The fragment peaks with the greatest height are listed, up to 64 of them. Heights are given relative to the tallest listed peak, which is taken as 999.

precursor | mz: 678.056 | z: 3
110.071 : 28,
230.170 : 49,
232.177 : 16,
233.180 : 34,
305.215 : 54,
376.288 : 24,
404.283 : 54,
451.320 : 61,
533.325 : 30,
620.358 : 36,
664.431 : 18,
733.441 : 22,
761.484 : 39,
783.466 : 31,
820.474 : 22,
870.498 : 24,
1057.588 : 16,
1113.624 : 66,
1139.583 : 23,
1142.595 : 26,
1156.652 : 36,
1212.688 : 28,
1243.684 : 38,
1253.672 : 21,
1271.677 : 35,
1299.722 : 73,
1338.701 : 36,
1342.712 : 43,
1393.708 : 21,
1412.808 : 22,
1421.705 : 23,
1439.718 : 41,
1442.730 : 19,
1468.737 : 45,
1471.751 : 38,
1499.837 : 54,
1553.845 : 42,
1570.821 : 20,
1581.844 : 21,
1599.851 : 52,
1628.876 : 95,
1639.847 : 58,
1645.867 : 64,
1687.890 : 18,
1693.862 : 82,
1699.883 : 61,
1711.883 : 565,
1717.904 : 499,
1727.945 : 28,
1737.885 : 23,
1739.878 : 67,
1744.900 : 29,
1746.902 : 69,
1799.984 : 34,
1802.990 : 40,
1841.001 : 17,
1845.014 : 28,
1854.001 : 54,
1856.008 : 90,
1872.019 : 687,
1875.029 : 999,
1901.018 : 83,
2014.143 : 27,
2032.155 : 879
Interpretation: none found
Precursor neutral mass: 2031.146 Da

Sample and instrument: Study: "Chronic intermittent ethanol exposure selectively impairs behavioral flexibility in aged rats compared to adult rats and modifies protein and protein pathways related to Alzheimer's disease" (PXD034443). Species sampled: Rattus norvegicus. The enzyme used for digestion was trypsin. The data come from Q Exactive HF.